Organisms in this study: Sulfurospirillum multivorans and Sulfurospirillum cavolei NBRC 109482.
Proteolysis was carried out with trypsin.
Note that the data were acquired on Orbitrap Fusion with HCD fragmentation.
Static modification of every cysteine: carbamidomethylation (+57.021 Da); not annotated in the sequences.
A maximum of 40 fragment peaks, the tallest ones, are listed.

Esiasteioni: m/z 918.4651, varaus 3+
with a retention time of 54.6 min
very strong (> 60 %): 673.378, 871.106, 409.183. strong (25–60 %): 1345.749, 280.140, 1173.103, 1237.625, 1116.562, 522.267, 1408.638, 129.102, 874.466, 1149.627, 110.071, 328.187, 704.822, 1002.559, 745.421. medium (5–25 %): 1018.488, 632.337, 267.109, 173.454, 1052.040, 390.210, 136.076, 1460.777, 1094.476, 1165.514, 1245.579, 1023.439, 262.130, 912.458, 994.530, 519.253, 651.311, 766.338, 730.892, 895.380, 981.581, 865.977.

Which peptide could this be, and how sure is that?
AAHEIEDEQAAKDPVFKEILESQR
Confidence: high, 99%

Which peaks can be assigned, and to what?
y_11²⁺ at 673.378 | y_22³⁺ at 871.106 | b_4 at 409.183 | y_11 at 1345.749 | b_3 at 280.140 | y_20²⁺ at 1173.103 | y_21²⁺ at 1237.625 | y_19²⁺ at 1116.562 | b_5 at 522.267 | b_13 at 1408.638 | y_7 at 874.466 | y_9 at 1149.627 | immonium H at 110.071 | b_13²⁺ at 704.822 | y_8 at 1002.559 | y_6 at 745.421 | y_5 at 632.337 | int(HE) at 267.109 | y_18²⁺ at 1052.040 | y_3 at 390.210 | y_12 at 1460.777 | b_10 at 1094.476 | b_11 at 1165.514 | b_9 at 1023.439 | b_3-H2O at 262.130 | parent-H2O³⁺ at 912.458 | y_17²⁺ at 994.530 | y_4 at 519.253 | b_6 at 651.311 | b_7 at 766.338 | y_12²⁺ at 730.892 | b_8 at 895.380 | y_15²⁺ at 865.977